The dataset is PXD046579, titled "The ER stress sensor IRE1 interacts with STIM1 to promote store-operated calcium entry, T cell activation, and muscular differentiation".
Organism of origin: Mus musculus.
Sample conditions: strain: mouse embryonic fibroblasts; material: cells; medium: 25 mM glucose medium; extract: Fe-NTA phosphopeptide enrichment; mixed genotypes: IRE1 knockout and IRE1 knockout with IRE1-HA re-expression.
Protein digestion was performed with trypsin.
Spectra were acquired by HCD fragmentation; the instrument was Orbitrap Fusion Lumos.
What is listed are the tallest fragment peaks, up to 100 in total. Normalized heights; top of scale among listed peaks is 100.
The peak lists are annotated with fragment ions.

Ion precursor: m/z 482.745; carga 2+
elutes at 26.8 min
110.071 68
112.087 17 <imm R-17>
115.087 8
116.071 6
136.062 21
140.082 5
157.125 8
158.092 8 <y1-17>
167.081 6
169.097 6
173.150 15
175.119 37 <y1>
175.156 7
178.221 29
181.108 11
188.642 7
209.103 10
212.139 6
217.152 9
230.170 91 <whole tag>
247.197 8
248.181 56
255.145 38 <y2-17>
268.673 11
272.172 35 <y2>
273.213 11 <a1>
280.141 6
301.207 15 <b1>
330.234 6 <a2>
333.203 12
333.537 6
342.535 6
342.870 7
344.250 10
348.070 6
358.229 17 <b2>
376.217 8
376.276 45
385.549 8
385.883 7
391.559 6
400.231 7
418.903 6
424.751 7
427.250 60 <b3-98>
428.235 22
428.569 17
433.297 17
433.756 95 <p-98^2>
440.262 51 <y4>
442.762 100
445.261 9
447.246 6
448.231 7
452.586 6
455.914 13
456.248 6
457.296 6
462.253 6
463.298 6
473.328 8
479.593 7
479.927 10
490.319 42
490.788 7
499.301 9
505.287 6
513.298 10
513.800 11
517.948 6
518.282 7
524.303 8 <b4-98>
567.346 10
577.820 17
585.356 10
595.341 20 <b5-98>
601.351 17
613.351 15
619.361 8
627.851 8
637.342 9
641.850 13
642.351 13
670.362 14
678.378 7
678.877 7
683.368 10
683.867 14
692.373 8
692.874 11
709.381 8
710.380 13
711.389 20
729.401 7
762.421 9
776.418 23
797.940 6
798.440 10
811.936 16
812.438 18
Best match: (+229.16)-AGS(+79.97)PAPR
ID confidence: 99%
Could also be: none
Modifications: a TMT 6/10/11-plex tag on the N-terminus and phosphorylation on S3 | Chemical formula: C35[13C]4H67N11[15N]O14P | Calculated mass: 963.4742 Da | Cleavages seen: 5 of 6 | Protein's organism: Mus musculus | Neutral mass: 963.475 Da | Order not fixed by the main ion series: P4-A5